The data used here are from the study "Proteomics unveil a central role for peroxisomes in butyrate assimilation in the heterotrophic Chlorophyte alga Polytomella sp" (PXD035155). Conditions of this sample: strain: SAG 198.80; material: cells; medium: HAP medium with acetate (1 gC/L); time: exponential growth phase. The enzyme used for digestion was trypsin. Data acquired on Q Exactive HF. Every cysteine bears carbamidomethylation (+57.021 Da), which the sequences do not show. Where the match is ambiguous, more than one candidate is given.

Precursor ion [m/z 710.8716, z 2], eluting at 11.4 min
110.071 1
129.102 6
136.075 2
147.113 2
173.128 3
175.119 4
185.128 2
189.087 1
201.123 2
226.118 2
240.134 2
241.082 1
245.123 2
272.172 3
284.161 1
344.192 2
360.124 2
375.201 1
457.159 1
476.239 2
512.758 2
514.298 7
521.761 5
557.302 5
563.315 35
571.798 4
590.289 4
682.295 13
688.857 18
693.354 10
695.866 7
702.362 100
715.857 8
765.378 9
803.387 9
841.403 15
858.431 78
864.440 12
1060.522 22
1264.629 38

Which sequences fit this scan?
RALSEVSDTTVSR 0.99

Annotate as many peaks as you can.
{"int LS-CO": 173.128, "y1+": 175.119, "int AL": 185.128, "int LS": 201.123, "y2-NH3+": 245.123, "y3-NH3+": 344.192, "b10-H2O++": 521.761, "b5+": 557.302, "y5+": 563.315, "precursor-NH3++": 702.362, "y7+": 765.378, "b8-NH3+": 841.403, "b8+": 858.431, "y8+": 864.440, "b10+": 1060.522, "y12+": 1264.629}

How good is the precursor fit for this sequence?
m/z calculated: 710.8732. Resulting error: -2.2 ppm.

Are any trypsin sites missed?
The peptide has 1, after R1.